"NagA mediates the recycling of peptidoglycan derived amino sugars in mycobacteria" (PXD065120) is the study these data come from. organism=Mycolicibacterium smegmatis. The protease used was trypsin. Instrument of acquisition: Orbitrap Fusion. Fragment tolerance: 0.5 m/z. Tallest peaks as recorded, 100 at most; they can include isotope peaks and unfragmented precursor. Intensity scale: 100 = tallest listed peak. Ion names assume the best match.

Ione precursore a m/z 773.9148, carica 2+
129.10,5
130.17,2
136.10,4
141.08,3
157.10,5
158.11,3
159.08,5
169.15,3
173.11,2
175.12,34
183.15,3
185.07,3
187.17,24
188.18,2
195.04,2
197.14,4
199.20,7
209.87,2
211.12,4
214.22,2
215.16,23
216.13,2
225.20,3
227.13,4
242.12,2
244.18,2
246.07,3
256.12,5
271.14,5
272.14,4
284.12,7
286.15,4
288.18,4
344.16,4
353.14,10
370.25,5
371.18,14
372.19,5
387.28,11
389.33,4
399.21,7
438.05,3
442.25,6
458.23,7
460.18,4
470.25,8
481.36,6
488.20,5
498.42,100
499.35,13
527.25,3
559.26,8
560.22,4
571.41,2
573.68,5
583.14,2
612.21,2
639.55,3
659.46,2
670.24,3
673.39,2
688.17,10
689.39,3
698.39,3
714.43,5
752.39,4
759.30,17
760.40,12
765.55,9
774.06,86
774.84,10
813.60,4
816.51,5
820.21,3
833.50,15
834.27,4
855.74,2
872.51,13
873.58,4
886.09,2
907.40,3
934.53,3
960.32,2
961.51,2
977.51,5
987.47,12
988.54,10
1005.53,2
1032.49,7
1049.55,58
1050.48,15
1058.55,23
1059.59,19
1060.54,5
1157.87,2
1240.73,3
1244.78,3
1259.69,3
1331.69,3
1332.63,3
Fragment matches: [(175.12, "y1 +R"), (288.18, "y2 +L"), (498.42, "y4 +PL"), (714.43, "y6 +TD"), (399.21, "b3 +RLE"), (470.25, "b4 +A"), (571.41, "b5 +T"), (833.50, "b7 +FD"), (934.53, "b8 +T"), (1049.55, "b9 +D"), (481.36, "y4-17"), (816.51, "b7-17"), (1032.49, "b9-17"), (129.10, "a1"), (371.18, "a3"), (442.25, "a4"), (499.35, "y4 isotope"), (1050.48, "b9 isotope")]
Rank 1: RLEATFDTDPLLR [99%]
PTMs: none | Matched intensity: 37% | Cleavages seen: 8 of 12 | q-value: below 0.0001 | Protein match: Linear gramicidin synthetase subunit D (mps2, Q3L891) | Organism: Mycolicibacterium smegmatis | Observed mass: 1545.815 Da | Order not fixed by the main ion series: R1-E3, F6-D7, P10-L11